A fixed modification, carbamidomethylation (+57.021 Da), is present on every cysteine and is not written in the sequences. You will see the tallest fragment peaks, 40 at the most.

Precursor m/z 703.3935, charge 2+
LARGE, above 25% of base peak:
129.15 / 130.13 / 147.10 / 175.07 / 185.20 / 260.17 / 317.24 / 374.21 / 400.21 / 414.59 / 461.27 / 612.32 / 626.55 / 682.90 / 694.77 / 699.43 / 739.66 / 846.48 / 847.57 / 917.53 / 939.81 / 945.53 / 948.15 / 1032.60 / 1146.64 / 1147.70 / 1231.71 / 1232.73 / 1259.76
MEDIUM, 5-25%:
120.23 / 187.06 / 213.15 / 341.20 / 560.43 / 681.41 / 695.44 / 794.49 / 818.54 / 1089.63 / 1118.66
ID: RNEIVSFVSGGLK [99%]
Share of listed intensity explained: 66%; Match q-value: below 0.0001; Protein: Methionine--tRNA ligase (metG, I7FSA8); Location: 192-204; Species: Mycolicibacterium smegmatis; Precursor neutral mass: 1404.772 Da; Order taken from the database: R1-E3, I4-V5
Peak labels:
120.23 → imm F
129.15 → a1+
147.10 → y1+
260.17 → y2+
317.24 → y3+
341.20 → b6-H2O++
374.21 → y4+
400.21 → b3+
461.27 → y5+
560.43 → y6+
612.32 → b5+
681.41 → b6-H2O+
694.77 → p-H2O++
699.43 → b6+
794.49 → y8+
818.54 → a7+
846.48 → b7+
847.57 → b7+ isotope
945.53 → b8+
1032.60 → b9+
1089.63 → b10+
1118.66 → y11-NH3+
1146.64 → b11+
1147.70 → b11+ isotope
1259.76 → b12+

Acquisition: The biological source of the sample is Mycolicibacterium smegmatis. Enzyme: trypsin. Data were collected on Orbitrap Fusion. MS2 resolution: low (0.5 m/z tolerance).